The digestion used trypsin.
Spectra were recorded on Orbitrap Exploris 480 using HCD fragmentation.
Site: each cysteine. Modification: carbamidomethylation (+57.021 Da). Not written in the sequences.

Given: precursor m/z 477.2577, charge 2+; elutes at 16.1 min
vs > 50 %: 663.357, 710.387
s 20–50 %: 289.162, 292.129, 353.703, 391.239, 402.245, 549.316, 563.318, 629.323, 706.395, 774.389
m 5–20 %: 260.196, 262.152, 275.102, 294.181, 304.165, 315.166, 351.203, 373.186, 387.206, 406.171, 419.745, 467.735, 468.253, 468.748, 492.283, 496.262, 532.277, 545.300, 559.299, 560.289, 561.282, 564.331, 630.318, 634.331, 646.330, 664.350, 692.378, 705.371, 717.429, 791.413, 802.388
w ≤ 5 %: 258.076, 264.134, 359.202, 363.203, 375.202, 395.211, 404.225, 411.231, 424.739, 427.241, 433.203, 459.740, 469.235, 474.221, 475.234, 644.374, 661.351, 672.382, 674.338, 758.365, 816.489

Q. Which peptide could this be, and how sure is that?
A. DKFATPFK
Estimated confidence: confident, 99%

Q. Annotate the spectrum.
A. 294.18: y2 | 363.20: a3 | 373.19: b3-H2O | 411.23: y7-NH3²⁺ | 419.75: y7²⁺ | 468.25: p-H2O²⁺ | 468.75: p-NH3²⁺ | 492.28: y4 | 563.32: y5 | 692.38: y6-H2O | 710.39: y6
Looks chimeric with: YQNFIGGR (2+, m/z 477.74): 289.16: y3 | 292.13: b2 | 402.25: y4 | 406.17: b3 | 549.32: y5 | 663.36: y6 | 791.41: y7